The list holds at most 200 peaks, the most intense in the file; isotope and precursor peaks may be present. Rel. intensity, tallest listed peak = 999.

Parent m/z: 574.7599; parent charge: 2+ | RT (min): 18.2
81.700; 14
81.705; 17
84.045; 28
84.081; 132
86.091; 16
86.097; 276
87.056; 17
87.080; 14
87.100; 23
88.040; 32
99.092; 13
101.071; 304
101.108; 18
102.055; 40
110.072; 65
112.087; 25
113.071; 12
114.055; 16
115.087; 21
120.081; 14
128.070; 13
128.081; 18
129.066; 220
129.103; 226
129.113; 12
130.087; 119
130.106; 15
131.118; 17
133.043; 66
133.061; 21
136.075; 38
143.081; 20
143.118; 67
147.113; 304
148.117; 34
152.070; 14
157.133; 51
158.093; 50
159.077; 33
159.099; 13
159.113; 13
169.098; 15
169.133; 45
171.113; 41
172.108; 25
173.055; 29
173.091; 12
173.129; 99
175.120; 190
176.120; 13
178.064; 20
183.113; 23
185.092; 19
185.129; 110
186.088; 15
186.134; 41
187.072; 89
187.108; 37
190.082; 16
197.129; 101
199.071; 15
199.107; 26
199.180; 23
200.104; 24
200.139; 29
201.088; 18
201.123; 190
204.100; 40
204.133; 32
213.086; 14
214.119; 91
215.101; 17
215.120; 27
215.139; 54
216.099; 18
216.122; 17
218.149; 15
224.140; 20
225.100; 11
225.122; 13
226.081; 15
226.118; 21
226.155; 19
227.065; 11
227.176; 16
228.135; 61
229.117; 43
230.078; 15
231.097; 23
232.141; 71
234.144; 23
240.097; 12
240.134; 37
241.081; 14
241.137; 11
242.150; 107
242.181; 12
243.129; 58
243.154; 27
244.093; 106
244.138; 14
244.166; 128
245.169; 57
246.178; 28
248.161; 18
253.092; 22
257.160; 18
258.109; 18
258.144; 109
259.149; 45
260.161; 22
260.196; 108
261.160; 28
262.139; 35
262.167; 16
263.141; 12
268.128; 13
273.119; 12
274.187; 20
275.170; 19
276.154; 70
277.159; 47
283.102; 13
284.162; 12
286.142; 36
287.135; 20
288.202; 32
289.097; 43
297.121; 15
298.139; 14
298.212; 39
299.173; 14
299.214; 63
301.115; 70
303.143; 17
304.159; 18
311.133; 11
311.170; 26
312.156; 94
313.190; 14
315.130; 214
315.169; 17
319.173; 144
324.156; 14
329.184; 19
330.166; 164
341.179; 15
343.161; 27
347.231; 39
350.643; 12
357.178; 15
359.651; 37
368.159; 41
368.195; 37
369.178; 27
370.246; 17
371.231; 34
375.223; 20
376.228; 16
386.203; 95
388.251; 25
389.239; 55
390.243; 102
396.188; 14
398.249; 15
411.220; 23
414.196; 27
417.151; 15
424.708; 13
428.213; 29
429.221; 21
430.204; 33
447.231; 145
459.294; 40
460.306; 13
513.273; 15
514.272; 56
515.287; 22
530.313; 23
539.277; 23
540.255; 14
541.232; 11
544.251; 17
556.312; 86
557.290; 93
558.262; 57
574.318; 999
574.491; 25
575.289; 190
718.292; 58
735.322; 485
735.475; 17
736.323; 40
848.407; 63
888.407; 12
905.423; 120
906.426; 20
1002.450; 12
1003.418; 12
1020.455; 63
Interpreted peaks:
ion	m/z
y1+	175.12
y2+	232.14
y3+	319.17
y4+	447.23
y6+	735.32
y7+	848.41
y7++	424.71
y8+	905.42
y9+	1020.46
b2+	129.07
b3+	244.09
b4+	301.12
b5+	414.20
y1-NH3+	158.09
y4-H2O+	429.22
y4-NH3+	430.20
y5-NH3+	558.26
y6-NH3+	718.29
y6-NH3++	359.65
y8-NH3+	888.41
y9-H2O+	1002.45
b3-H2O+	226.08
b4-H2O+	283.10
b5-H2O+	396.19
a2+	101.07
a3+	216.10
a4+	273.12
a5+	386.20
internal DGL	286.14
internal ADGL	357.18
Q-NH3 immonium	84.05
L/I immonium	86.10
D immonium	88.04
R-NH3 immonium	112.09
R immonium	129.11
C(cam) immonium	133.04
L/I immonium isotope	87.10
y6+ isotope	736.32
y8+ isotope	906.43
Rank 1: GADGLC[Carbamidomethyl]QQSGR (confident, 99%)
Chemical formula: C43H73N17O18S
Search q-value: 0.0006
Protein match: Ig-like domain-containing protein (igcm-3, A0A8S4QC16)
Position in protein: 173-183
Protein's organism: Caenorhabditis elegans
Precursor neutral mass: 1147.505 Da

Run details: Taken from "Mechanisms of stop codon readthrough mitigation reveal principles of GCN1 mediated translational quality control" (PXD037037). The study's record names Caenorhabditis elegans and Homo sapiens. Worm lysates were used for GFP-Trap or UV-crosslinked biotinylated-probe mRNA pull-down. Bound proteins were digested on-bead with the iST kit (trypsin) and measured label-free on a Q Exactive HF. The protease here was trypsin. Note that the data were acquired on Q Exactive HF with HCD fragmentation.